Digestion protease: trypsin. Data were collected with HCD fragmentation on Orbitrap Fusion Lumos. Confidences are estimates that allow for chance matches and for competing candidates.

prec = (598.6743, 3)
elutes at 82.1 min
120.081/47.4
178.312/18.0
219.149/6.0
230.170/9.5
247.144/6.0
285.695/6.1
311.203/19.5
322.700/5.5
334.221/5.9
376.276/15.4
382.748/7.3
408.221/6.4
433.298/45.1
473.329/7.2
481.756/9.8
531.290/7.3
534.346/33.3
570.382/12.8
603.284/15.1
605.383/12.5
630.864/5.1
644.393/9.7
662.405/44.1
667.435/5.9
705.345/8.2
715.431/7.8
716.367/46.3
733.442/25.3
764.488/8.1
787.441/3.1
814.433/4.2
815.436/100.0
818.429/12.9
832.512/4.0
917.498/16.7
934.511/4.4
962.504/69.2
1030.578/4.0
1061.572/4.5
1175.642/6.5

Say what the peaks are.
- immonium F, 120.08
- internal VF-CO, 219.15
- intact tag, 230.17
- internal VF, 247.14
- y5-H2O++, 322.70
- y1, 376.28
- y2, 433.30
- y3, 534.35
- b3, 603.28
- y4, 605.38
- y5-H2O, 644.39
- y5, 662.41
- y6-H2O, 715.43
- b4, 716.37
- y6, 733.44
- a5, 787.44
- b5, 815.44
- y7, 832.51
- a6, 934.51
- b6, 962.50
- b7, 1061.57

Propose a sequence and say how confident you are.
[TMT6plex]-EEDLVFVAGATGK[TMT6plex] (0.99)
Looks chimeric with: [TMT6plex]-LDSC[Carbamidomethyl]LVIPPPPK[TMT6plex] (3+), giving y2 473.33, y3 570.38, y4 667.44, b4 705.35, y5 764.49, b5 818.43, b6 917.50, b7 1030.58